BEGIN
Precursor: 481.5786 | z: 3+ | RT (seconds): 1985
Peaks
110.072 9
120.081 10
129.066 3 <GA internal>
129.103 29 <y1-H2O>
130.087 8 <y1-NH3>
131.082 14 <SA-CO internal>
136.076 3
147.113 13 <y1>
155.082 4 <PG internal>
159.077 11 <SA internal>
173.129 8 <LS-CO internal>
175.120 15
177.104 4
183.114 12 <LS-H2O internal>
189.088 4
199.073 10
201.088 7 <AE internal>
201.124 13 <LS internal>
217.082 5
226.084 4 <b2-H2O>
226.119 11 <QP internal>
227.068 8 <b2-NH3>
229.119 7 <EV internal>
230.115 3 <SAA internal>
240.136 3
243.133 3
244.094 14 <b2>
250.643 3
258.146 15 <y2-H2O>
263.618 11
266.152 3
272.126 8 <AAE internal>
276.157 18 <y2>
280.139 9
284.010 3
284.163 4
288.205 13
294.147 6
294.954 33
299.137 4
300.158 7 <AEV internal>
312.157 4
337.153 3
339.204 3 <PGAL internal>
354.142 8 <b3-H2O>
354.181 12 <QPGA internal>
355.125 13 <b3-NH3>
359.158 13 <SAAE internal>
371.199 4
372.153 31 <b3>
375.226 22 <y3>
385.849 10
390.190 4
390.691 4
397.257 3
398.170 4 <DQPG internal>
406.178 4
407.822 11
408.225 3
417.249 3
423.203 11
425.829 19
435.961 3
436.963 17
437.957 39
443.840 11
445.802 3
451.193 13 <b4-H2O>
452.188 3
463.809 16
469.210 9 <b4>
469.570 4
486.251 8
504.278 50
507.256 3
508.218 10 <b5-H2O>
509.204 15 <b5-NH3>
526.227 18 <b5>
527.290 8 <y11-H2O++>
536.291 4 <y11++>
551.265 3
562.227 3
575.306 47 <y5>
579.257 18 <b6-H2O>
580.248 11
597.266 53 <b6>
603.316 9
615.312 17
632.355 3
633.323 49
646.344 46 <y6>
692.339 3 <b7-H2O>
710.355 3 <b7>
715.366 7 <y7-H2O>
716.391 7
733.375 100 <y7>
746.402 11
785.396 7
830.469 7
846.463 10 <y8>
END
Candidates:
1. QDQPGALSAAEVEK	99%
Mods: none
Formula: C60H99N17O24
Calculated mass: 1441.7049 Da
Mass error: +6.3 ppm
Matched intensity: 57%
Taxon: Homo sapiens
Observed mass: 1441.714 Da
Residues the ladder does not order: Q1-D2, A10-E11

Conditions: The sample analysed here came from Homo sapiens. Proteins were digested with trypsin. Fragmentation was carried out by HCD.